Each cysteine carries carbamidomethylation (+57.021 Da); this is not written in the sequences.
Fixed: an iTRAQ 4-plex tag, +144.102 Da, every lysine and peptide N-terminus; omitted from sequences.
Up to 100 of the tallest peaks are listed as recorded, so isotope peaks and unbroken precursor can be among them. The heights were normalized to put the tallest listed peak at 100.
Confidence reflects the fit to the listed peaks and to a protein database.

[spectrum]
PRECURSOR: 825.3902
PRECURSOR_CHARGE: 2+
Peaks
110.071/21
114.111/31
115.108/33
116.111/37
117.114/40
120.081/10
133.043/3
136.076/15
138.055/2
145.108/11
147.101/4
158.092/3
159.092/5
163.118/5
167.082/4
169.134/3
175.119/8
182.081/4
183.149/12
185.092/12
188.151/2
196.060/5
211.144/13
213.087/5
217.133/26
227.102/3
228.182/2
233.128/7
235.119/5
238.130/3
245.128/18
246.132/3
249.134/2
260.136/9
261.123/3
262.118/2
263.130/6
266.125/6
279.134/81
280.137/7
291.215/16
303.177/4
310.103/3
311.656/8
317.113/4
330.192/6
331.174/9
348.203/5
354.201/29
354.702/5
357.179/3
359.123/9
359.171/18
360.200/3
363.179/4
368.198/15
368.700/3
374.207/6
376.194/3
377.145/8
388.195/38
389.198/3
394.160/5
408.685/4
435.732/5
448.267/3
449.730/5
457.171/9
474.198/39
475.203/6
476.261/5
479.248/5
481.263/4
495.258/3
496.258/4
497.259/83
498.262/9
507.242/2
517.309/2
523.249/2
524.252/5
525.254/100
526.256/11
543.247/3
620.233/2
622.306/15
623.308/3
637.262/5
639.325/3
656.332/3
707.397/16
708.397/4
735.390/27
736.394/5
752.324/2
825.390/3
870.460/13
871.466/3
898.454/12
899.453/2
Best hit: DAGHPLYPFNDPY
Confidence in the match: very high, 99%
Precursor neutral mass: 1648.766 Da
Residues the ladder does not order: P8-N10
Fragment ions: immonium H 110.071, tag reporter 114.111, tag reporter 115.108, tag reporter 116.111, tag reporter 117.114, immonium F 120.081, immonium Y 136.076, whole tag 145.108, y1 182.081, internal-PL-CO 183.149, internal-DP-CO 185.092, internal-PL 211.144, internal-DP 213.087, internal-PF-CO 217.133, internal-HP 235.119, internal-PF 245.128, internal-PF M+1 246.132, b1 260.136, y2-H2O 261.123, internal-FN 262.118, internal-AGH 266.125, y2 279.134, y2 M+1 280.137, a2 303.177, b2 331.174, internal-HPL 348.203, internal-PFN 359.171, a3 360.200, internal-AGHP 363.179, b6 2+ 368.198, b6 2+ M+1 368.700, internal-PLY 374.207, internal-FND 377.145, b3 388.195, b3 M+1 389.198, y3 394.160, b7 2+ 449.730, internal-PFND 474.198, internal-PFND M+1 475.203, a4 497.259, a4 M+1 498.262, b4-H2O 507.242, b4 525.254, b4 M+1 526.256, b5 622.306, b5 M+1 623.308, y5-H2O 637.262, a6 707.397, a6 M+1 708.397, b6 735.390, b6 M+1 736.394, y6 752.324, p 2+ 825.390, a7 870.460, a7 M+1 871.466, b7 898.454, b7 M+1 899.453

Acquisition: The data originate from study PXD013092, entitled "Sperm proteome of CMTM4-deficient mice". organism=Mus musculus. Experimental condition: material: sperm; itraq mix: Cmtm4 knockout and wild type. The proteins were cleaved with trypsin. Note that the instrument was Q Exactive.